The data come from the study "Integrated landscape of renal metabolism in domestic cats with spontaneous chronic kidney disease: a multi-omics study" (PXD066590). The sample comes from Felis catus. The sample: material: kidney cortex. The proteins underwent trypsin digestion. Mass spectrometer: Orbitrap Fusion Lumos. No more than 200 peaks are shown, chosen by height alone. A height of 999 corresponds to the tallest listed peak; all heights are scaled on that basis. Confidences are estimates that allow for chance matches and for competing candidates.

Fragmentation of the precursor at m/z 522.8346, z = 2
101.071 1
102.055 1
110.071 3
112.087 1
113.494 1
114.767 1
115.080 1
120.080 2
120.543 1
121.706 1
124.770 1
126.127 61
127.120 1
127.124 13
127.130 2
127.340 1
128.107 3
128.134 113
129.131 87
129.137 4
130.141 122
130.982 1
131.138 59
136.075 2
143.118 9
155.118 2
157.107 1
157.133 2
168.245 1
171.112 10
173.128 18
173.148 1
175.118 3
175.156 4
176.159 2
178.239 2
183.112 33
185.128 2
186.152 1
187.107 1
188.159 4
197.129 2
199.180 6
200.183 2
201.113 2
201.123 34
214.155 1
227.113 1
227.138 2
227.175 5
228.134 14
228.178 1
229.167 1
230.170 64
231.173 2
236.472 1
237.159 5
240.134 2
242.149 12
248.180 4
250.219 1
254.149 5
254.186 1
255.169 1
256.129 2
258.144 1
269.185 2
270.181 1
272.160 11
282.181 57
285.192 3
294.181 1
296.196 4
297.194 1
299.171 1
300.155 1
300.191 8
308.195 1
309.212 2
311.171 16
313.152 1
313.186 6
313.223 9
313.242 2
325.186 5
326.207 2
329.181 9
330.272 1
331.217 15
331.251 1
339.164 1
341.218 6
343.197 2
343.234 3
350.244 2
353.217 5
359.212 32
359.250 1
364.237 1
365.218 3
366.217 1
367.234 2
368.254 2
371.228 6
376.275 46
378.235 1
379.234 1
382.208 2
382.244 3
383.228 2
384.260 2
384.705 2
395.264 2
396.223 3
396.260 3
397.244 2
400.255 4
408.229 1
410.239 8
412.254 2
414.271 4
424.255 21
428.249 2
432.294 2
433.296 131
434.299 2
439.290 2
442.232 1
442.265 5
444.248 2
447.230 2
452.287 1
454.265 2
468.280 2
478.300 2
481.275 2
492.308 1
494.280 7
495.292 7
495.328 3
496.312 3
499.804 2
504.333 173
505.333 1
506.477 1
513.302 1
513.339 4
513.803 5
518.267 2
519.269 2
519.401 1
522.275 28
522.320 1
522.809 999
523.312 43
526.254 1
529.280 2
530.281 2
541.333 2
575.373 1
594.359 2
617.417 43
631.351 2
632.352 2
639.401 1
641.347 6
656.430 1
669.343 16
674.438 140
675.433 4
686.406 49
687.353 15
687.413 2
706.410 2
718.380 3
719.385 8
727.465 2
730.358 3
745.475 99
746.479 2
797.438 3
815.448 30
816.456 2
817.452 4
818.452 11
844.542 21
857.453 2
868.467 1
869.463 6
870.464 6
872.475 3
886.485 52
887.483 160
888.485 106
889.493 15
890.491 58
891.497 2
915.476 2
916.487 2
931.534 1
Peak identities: 376.275 = y(1), 433.296 = y(2), 504.333 = y(3), 617.417 = y(4), 309.212 = y(4) 2+, 674.438 = y(5), 745.475 = y(6), 844.542 = y(7), 201.123 = b(2), 300.191 = b(3), 371.228 = b(4), 428.249 = b(5), 541.333 = b(6), 359.250 = y(1)-NH3, 183.112 = b(2)-H2O, 282.181 = b(3)-H2O, 353.217 = b(4)-H2O, 410.239 = b(5)-H2O, 594.359 = b(7)-H2O, 173.128 = a(2), 343.234 = a(4), 400.255 = a(5), 513.339 = a(6), 143.118 = internal VA-CO, 157.133 = internal LA-CO, 171.112 = internal VA, 185.128 = internal LA, 228.134 = internal VAG, 242.149 = internal AGL, 254.149 = internal TVA-H2O, 272.160 = internal TVA, 299.171 = internal GLAG, 313.186 = internal AGLA, 329.181 = internal TVAG, 341.218 = internal VAGL, 230.170 = tag ion, 126.127 = tag reporter, 127.120 = tag reporter, 127.124 = tag reporter, 127.130 = tag reporter, 128.134 = tag reporter, 129.131 = tag reporter, 129.137 = tag reporter, 130.141 = tag reporter, 131.138 = tag reporter, 231.173 = tag ion iso1, 434.299 = y(2) iso1, 505.333 = y(3) iso1, 746.479 = y(6) iso1
Hits:
1. VTVAGLAGK[+229.1629] (confident, 99%)
Mods: a TMT 6/10/11-plex tag on K9
Formula: C44[13C]4H86N11[15N]O13
Precursor error: +0.4 ppm
Intensity explained: 43%
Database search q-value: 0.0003
Protein match: DJ-1/PfpI domain-containing protein (PARK7, A0ABI7ZWL6)
Protein's organism: Felis catus
Observed mass: 1043.655 Da